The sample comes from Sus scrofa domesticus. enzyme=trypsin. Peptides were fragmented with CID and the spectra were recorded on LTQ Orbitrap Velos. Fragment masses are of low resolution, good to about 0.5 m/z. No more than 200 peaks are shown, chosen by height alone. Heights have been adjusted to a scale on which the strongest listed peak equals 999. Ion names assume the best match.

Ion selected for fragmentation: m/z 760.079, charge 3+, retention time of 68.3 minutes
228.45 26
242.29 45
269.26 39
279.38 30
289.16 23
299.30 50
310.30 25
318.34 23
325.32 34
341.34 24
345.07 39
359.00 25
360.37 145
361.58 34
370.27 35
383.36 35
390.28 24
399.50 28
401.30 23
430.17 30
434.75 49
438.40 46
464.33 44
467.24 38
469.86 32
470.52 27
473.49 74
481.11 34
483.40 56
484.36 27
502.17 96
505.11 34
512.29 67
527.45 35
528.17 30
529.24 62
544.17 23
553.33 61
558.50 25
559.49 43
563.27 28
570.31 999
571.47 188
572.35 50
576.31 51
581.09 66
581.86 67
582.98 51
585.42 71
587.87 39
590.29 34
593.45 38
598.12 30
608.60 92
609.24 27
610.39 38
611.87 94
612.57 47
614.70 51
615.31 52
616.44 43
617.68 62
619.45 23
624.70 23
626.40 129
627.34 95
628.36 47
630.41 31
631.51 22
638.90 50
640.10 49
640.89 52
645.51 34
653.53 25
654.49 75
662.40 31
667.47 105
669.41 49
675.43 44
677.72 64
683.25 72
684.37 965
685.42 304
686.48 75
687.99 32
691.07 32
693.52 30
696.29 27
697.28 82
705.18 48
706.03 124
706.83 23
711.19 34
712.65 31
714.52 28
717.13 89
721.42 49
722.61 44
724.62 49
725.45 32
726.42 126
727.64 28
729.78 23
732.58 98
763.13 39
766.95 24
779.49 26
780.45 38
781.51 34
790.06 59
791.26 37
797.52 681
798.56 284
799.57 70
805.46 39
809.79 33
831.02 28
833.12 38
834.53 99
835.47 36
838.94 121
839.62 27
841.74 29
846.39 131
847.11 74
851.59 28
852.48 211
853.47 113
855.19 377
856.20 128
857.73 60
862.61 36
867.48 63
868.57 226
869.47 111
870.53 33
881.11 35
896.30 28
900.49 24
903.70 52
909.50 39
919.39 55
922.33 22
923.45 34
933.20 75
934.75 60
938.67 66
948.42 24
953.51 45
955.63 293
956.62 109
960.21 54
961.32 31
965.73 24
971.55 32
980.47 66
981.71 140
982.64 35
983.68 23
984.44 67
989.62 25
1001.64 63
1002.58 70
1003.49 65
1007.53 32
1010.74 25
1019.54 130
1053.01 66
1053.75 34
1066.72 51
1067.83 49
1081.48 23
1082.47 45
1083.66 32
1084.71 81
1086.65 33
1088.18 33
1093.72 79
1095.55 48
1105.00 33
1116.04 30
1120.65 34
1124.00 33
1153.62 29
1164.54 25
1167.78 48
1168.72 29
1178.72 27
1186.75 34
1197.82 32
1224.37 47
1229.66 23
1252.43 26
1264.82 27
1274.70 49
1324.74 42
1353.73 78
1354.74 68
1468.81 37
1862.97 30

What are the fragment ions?
y(5)	570.31
y(6)	684.37
y(7)	797.52
b(16)++	855.19
y(6) 13C	685.42
y(9)	955.63
y(7) 13C	798.56
y(8)	868.57
y(5) 13C	571.47
y(3)	360.37
b(16)-H2O++ or b(16)-NH3++	846.39
b(13)++	706.03
y(8) 13C	869.47
y(9) 13C	956.62
y(6)-NH3	667.47
b(14)-H2O++	732.58
y(10)	1084.71
b(10)	1093.72
b(8)	867.48
b(2)	242.29
y(2)	289.16

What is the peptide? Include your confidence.
* LKPC(cam)DGPVLITESALNPLANR (99%)

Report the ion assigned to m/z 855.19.
Assignment for m/z 855.19: b(16)++, i.e. the first 16 residues (LKPCDGPVLITESALN), charge 2+.

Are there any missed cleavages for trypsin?
It has none.

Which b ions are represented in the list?
b2, b8, b10, b13 and b16.